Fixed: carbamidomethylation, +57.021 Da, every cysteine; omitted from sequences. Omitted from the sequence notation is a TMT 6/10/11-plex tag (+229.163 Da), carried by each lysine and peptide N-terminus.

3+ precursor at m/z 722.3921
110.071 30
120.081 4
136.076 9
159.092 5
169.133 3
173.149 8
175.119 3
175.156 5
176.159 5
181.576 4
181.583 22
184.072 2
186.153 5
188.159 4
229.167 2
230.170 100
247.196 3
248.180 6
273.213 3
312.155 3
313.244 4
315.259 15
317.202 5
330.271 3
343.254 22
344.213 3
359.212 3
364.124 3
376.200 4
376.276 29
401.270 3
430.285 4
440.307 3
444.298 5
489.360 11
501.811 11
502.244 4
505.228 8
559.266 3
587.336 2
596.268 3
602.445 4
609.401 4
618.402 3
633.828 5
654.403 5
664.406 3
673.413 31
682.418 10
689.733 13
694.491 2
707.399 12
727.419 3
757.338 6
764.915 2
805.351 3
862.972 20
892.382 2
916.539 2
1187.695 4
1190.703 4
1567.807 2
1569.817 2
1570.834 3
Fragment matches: y1 at 376.276, y2 at 489.360, y3 at 602.445, y5++ at 444.298, y6++ at 501.811, b1 at 343.254, b2 at 440.307, b4 at 654.403, y10-H3PO4++ at 707.399, y11-H3PO4++ at 764.915, y13-H3PO4++ at 862.972, a1 at 315.259, precursor-H3PO4+++ at 689.733, internal-PVD at 312.155, cleaved tag at 230.170
Peptide candidates: {"IPVDIS[Phospho]NDDREIIK": "99%"}
Modified residues: phosphorylation on S6 | Monoisotopic mass: 2164.1546 Da | Explained intensity: 49% | Bond coverage: 8 of 13 | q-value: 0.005 | From protein: Sodium/hydrogen exchanger (PF3D7_1303500, Q8IET0) | Precursor neutral mass: 2164.154 Da | Order not shown by the fragments: V3-D4, I5-D8, R10-E11

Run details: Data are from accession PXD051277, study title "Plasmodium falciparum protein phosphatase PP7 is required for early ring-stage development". Sample source (organism): Plasmodium falciparum 3D7. Saponin-lysed schizont pellets, urea lysis, LysC/trypsin digestion, TMT10plex labelling and pooling, SMOAC (TiO2 then Fe-NTA) phosphopeptide enrichment, basic reversed-phase fractionation; Orbitrap Eclipse with HCD MS2 or SPS-MS3 acquisition. The peptides result from digestion with trypsin. Setup: Orbitrap Eclipse, HCD.